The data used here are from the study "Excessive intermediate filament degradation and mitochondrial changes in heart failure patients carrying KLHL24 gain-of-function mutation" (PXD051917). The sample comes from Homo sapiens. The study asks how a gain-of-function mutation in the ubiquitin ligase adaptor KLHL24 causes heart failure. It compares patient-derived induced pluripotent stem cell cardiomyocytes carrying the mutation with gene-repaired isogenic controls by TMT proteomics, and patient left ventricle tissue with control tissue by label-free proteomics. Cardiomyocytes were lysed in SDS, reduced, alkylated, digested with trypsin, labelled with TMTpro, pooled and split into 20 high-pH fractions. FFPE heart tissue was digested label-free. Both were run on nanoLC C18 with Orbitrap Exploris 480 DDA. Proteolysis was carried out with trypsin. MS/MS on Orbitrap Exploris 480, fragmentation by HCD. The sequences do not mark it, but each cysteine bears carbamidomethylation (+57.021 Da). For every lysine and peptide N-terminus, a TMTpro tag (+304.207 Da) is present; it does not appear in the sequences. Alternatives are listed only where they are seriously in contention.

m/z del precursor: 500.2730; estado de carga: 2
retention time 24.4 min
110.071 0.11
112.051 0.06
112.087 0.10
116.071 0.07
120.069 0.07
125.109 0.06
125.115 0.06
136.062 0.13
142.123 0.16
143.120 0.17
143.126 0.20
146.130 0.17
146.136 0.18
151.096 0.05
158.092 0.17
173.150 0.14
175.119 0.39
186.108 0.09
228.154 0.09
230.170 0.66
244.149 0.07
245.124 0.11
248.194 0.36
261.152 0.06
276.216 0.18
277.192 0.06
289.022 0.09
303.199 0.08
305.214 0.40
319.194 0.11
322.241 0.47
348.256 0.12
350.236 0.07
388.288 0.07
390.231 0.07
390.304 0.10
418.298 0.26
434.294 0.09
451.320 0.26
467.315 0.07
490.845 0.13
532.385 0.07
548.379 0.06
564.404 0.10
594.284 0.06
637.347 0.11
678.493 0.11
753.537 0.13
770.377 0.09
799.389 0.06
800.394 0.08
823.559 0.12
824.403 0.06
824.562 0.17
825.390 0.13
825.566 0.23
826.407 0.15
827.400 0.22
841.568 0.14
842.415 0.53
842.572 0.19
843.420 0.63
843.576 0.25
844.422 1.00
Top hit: TSSGTSR, fairly confident, 90%
PTMs: only the fixed ones; Error: -0.3 ppm; Neutral mass: 998.531 Da
Identified fragments:
whole tag	305.214
y1	175.119
y1-17	158.092
b4	637.347
y2-17	245.124
immonium R-17	112.087
y6	594.284